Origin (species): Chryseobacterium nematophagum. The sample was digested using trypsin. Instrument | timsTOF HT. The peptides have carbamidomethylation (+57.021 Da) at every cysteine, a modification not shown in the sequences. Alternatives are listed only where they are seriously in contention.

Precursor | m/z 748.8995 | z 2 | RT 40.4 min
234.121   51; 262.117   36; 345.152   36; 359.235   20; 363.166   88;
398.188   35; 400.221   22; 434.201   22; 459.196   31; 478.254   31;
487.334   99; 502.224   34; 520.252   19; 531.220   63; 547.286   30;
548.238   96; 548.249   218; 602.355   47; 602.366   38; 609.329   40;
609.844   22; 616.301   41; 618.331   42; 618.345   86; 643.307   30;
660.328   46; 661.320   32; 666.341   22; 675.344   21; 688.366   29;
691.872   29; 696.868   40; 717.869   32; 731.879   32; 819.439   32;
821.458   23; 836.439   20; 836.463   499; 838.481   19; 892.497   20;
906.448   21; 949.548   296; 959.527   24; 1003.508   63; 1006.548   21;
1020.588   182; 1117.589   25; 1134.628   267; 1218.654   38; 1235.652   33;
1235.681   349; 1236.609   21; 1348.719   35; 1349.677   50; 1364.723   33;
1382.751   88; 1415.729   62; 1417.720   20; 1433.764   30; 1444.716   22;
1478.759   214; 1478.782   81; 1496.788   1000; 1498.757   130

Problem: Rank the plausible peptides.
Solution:
1. NFTNAISFDALRK: very high

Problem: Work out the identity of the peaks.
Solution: a2 (234.121) | b2 (262.117) | b3-H2O (345.152) | b3 (363.166) | internal TNAI (400.221) | internal FTNA (434.201) | b4-H2O (459.196) | y4 (487.334) | a5 (520.252) | b5-NH3 (531.220) | b5 (548.249) | y5 (602.366) | y11-H2O++ (609.329) | y11++ (618.345) | b6 (661.320) | y12++ (691.872) | y7-NH3 (819.439) | y7 (836.463) | y8 (949.548) | y9 (1020.588) | y10-NH3 (1117.589) | y10 (1134.628) | y11-NH3 (1218.654) | y11 (1235.681) | y12-H2O (1364.723) | y12 (1382.751) | precursor (1496.788)